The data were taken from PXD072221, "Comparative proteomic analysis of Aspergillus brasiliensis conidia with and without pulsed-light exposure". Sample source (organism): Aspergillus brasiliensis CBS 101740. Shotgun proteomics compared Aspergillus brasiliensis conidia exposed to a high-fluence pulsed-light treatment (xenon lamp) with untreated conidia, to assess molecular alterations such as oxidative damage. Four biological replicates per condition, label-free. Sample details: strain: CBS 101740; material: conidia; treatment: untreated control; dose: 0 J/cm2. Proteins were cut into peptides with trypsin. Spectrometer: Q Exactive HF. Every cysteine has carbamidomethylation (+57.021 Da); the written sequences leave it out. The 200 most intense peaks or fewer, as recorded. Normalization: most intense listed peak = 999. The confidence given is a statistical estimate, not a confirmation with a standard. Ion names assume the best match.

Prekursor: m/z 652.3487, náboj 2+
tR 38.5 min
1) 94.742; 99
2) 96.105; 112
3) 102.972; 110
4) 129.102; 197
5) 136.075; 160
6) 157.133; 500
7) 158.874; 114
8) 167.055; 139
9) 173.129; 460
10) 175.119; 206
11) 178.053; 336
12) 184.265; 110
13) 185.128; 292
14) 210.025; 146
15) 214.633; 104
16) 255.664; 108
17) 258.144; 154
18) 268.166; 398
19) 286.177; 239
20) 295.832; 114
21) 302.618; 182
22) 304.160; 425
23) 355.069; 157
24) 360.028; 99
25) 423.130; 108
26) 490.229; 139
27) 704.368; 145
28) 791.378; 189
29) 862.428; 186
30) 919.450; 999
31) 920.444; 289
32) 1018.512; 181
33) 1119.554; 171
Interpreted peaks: 157.133 a2 | 175.119 y1 | 185.128 b2 | 258.144 int. TVG | 268.166 b3-18 | 286.177 b3 | 304.160 y2 | 490.229 y4 | 704.368 y6 | 791.378 y7 | 862.428 y8 | 919.450 y9 | 1018.512 y10 | 1119.554 y11
Candidates, best first:
  AITVGASTLADER (almost certain, 99%)
Modifications: none; Matched intensity: 57%; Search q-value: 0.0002; Species: Aspergillus brasiliensis; Precursor neutral mass: 1302.683 Da; Order not fixed by the main ion series: A1-I2, T8-L9, A10-D11